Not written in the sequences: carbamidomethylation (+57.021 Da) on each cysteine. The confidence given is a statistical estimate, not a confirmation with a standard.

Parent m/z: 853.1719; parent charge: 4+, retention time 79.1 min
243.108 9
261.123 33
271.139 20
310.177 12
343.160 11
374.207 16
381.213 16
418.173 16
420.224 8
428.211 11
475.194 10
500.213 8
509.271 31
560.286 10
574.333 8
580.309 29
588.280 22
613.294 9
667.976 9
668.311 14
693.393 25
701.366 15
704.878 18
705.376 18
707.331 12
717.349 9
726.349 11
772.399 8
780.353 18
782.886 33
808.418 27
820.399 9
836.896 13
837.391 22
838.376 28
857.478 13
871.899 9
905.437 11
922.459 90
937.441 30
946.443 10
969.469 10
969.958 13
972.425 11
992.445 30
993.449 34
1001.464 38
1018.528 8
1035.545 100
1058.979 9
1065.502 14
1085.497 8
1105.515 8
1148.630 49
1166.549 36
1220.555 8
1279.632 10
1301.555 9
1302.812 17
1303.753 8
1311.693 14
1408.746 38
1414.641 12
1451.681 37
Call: AAQM[Oxidation]GILAMM[Dioxidation]VHEQLSNQPYIINDLAGAAYK
Match probability: 50%
Alternatives: AAQM[Oxidation]GILAM[Dioxidation]MVHEQLSNQPYIINDLAGAAYK, probability 35%; anything else, probability 15%
Too few site-determining ions to place the modification firmly.
Protein match: Light harvesting complex protein (LHCP6, D7FNP8) | Protein positions: 147-177 | Organism: Ectocarpus siliculosus
What each peak is for the first candidate:
* 243.108 = internal-NQ
* 261.123 = internal-PY
* 271.139 = b3
* 310.177 = y2
* 343.160 = internal-IND
* 374.207 = internal-PYI
* 381.213 = y3
* 418.173 = b4
* 475.194 = b5
* 509.271 = y5
* 560.286 = a6
* 580.309 = y6
* 588.280 = b6
* 693.393 = y7
* 701.366 = b7
* 704.878 = y13++
* 705.376 = y13++ 13C
* 772.399 = b8
* 780.353 = b14++
* 808.418 = y8
* 836.896 = b15++
* 837.391 = b15++ 13C
* 871.899 = b16-NH3++
* 905.437 = y9-NH3
* 922.459 = y9
* 937.441 = b17++
* 1001.464 = b18++
* 1018.528 = y10-NH3
* 1035.545 = y10
* 1148.630 = y11
* 1311.693 = y12
* 1408.746 = y13

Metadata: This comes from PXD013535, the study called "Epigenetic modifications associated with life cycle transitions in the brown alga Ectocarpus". Origin (species): Ectocarpus siliculosus. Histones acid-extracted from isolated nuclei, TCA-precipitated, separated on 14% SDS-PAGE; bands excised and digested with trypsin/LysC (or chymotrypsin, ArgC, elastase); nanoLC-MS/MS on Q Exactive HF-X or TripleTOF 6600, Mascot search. Experimental condition: strain: Ec32; material: histones from isolated nuclei; extract: acid-extracted histones, SDS-PAGE gel band, protease digest. Proteins were cut into peptides with trypsin. MS/MS on Q Exactive HF-X, fragmentation by HCD.